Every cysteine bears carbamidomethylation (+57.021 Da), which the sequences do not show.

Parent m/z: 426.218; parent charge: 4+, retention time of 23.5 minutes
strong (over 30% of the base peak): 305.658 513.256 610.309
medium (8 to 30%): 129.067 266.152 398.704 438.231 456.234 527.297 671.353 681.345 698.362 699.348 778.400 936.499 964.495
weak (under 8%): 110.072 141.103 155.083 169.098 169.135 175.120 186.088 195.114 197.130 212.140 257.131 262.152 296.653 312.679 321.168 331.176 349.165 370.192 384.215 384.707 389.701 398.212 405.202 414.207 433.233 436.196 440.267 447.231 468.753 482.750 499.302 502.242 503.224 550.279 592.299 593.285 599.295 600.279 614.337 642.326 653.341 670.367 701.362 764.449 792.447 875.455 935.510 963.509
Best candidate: GAGN[Deamidated]SSRPVPPAPGGHSR
Posterior probability: 0.99
PTMs: deamidation on N4; Elemental formula: C70H112N26O24; Calculated monoisotopic mass: 1700.8343 Da; Intensity explained: 69%; Bonds covered: 11 of 17; Protein: Transmembrane protein 108 (TMEM108, Q6UXF1); Residues: 175-192; Observed mass: 1700.843 Da; Stretches of unproven order: G1-A2, N4-S6, R7-V9, G15-H16
Marked peaks: 175.120 y1+ +R; 262.152 y2+ +S; 456.234 y4+ +GH; 513.256 y5+ +G; 257.131 y5++; 610.309 y6+ +P; 305.658 y6++; 681.345 y7+ +A; 778.400 y8+ +P; 389.701 y8++; 875.455 y9+ +P; 438.231 y9++; 614.337 y12++ +RPV; 129.067 b2+ +GA; 186.088 b3+ +G; 414.207 b9++; 592.299 y6-H2O+; 593.285 y6-NH3+; 296.653 y6-H2O++; 405.202 b9-H2O++; 141.103 int. PA-CO; 155.083 int. PG; 169.098 int. PA; 169.135 int. PV-CO; 195.114 int. PP; 197.130 int. PV; 266.152 int. PPA; 331.176 int. SSR; 349.165 int. PGGH; 436.196 int. PGGHS; 440.267 int. SRPV; 110.072 Imm-H

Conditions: Sample source (organism): Homo sapiens. The enzyme used for digestion was trypsin. MS/MS fragmentation: HCD.